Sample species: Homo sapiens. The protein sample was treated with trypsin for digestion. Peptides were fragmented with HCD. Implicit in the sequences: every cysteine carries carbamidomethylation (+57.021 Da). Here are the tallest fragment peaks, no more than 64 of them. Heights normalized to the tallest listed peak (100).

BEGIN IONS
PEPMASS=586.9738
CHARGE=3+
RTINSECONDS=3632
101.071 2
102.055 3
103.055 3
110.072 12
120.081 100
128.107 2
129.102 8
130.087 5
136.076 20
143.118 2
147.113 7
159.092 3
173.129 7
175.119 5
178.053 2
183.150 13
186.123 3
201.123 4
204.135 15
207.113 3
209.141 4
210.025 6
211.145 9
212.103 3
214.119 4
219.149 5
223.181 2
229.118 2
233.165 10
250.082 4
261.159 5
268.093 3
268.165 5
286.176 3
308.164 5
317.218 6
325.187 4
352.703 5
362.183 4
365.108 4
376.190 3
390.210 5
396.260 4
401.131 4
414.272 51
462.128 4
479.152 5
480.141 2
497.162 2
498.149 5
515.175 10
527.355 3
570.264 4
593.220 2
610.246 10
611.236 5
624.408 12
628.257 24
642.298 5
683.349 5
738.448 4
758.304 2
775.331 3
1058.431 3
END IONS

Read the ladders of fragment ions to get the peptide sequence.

With a charge of 3+, the precursor at m/z 586.9738 amounts to 1757.900 Da as a neutral molecule.

y ions, from the C-terminus, starting at water plus a proton (19.018):
y1 147.113: +128.095 = K
y2 204.135: +57.022 = G
y3 317.218: +113.083 = L/I
y4 414.272: +97.054 = P
y5 527.355: +113.083 = L/I
y6 624.408: +97.053 = P
y7 738.448: +114.040 = N
From the final y ion to the whole peptide (MH+): 1020.46 = a gap (residues unknown)

b series, N-terminal end first, starting from the mass of a proton (1.007):
b? 401.131: +400.124 = a gap (residues unknown)
b? 515.175: +114.044 = N
b? 628.257: +113.082 = L/I
b? 775.331: +147.074 = F

b 775.331 plus y 738.448 differs from the neutral mass plus two protons by 246.14 = a gap that may be F + V (this step gives no order)

Sequence with mass gaps: (400.124 Da)NLF(246.14 Da)NPLPLGK. Read L as L or I.

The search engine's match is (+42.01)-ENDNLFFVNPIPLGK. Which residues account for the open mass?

The gap of 400.124 is (+42.01)-END, calculated 400.123.
The gap of 246.14 is FV, calculated 246.137.
The whole peptide comes to 1757.899 Da, against 1757.900 measured.

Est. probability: 99%
Peak assignments:
- imm. F, 120.081
- y4, 414.272
- b5, 628.257
- y2, 204.135
- int(PI-CO), 183.150
- y6, 624.408
- int(LF-CO), 233.165
- b5-H2O, 610.246
- b4, 515.175
- int(PI), 211.145
- y1-H2O, 129.102
- y1, 147.113
- y3, 317.218
- b4-NH3, 498.149
- b5-NH3, 611.236
- int(LF), 261.159
- int(PLG), 268.165
- y1-NH3, 130.087
- y7, 738.448
- int(VN), 214.119
- b3, 401.131
- int(NPI), 325.187
- y4-H2O, 396.260
- y5, 527.355
- imm. E, 102.055
- int(NP), 212.103
- b6, 775.331
- y2-H2O, 186.123
- b2-H2O, 268.093
- b4-H2O, 497.162
- b6-NH3, 758.304